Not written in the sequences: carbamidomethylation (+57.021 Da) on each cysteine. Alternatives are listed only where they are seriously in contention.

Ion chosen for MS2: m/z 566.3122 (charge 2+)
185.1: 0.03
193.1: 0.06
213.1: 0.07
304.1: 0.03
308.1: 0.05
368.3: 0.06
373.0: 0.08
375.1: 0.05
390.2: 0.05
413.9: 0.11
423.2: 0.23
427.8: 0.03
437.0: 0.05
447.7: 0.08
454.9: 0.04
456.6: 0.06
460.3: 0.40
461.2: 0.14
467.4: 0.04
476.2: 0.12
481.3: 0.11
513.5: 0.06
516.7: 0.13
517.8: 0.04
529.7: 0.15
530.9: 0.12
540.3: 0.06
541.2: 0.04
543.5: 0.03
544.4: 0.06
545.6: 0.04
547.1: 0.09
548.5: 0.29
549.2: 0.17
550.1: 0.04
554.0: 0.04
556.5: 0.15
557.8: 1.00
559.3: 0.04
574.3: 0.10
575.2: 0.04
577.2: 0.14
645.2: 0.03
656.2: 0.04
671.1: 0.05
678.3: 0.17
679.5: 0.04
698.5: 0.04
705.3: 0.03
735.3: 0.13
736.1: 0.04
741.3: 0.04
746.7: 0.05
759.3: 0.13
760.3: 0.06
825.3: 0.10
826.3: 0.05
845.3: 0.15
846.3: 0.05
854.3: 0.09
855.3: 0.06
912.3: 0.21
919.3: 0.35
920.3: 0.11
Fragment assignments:
y4: 390.2
y5: 461.2
y6: 574.3
y7: 645.2
y8: 759.3
y9: 919.3
y9²⁺: 460.3
y10²⁺: 516.7
b2: 213.1
b3: 373.0
y8-H2O: 741.3
b5-H2O: 540.3
b8-H2O: 825.3
a2: 185.1
y6 isotope: 575.2
y8 isotope: 760.3
y9 isotope: 920.3
ID: VLCNAIATAAK
P(correct): 50%
Other candidates: VLCNALATAAK (50%)
Observed mass: 1130.610 Da

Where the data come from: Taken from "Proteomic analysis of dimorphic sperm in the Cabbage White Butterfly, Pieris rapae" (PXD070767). Taxon: Pieris rapae rapae. The study characterizes the sperm proteome of the Cabbage White butterfly, comparing fertilizing eupyrene sperm with anucleate apyrene sperm. Sperm morphs were separated by panning from wild-caught adult males, pooled three males per biological replicate (six per morph), and analyzed label-free with technical replicates. Recorded for this sample: health: wild-caught adult male. The protein sample was treated with trypsin for digestion. Mass spectrometer Orbitrap Fusion Lumos, fragmentation CID. Fragments were measured at unit resolution, so match them within 0.5 m/z.